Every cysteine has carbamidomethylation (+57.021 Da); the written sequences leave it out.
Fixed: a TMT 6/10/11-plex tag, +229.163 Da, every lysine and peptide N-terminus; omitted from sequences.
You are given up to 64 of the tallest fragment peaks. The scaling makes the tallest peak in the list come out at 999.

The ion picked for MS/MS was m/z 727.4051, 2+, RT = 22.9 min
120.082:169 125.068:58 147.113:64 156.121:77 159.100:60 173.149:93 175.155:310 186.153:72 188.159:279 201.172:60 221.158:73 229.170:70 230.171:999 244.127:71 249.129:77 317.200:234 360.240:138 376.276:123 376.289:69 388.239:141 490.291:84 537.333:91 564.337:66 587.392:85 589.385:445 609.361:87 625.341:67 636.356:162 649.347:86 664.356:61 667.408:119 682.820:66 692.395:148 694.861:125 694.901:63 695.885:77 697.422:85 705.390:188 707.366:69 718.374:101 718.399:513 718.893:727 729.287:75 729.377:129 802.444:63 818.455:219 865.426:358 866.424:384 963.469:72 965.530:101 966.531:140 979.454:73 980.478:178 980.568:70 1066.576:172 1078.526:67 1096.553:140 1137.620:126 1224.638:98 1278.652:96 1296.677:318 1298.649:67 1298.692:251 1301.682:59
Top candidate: SATFNDNVK (prob. 99%)
Mass error: -1.5 ppm
Cleavage: one end was not made by the enzyme
Stretches of unproven order: N5-D6
Marked peaks:
120.082  imm F
230.171  intact tag
317.200  b1
360.240  a2
376.276  y1
388.239  b2
589.385  y3
636.356  b4
718.399  parent-H2O^2
718.893  parent-NH3^2
818.455  y5
865.426  b6
866.424  b6 isotope
965.530  y6
979.454  b7
1066.576  y7
1078.526  b8
1137.620  y8

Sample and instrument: Conditions of this sample: organism: Haematococcus pluvialis; material: extracellular vesicles from culture medium; treatment: high light (350 µmol/m2/s) and sodium acetate (45 mM) stress; extract: exosome protein extraction kit, tryptic peptides; method: TMT labelling, HPLC fractionation, LC-MS/MS. For digestion, trypsin was used.